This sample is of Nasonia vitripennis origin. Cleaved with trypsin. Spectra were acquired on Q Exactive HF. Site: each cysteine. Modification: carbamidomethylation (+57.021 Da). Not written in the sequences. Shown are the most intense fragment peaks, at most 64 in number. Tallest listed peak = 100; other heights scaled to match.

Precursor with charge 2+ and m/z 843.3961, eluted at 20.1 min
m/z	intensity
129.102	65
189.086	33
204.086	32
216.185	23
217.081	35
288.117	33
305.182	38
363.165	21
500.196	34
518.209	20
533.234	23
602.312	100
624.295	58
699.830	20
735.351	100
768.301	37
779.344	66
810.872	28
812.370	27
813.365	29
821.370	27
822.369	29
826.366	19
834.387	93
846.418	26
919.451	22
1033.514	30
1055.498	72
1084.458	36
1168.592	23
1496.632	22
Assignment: SEATEIDTSKPAESAK plus a sodium ion in place of a proton (+21.982 Da), site not determined, 40%
Neutral mass: 1684.778 Da
Ion assignments: 129.102 y1-H2O, 189.086 a2, 217.081 b2, 288.117 b3, 305.182 y3, 500.196 b5-H2O, 518.209 b5, 602.312 y6, 699.830 y13^2, 735.351 y14^2, 768.301 b7, 834.387 p-H2O^2, 1055.498 y10, 1084.458 b10, 1168.592 y11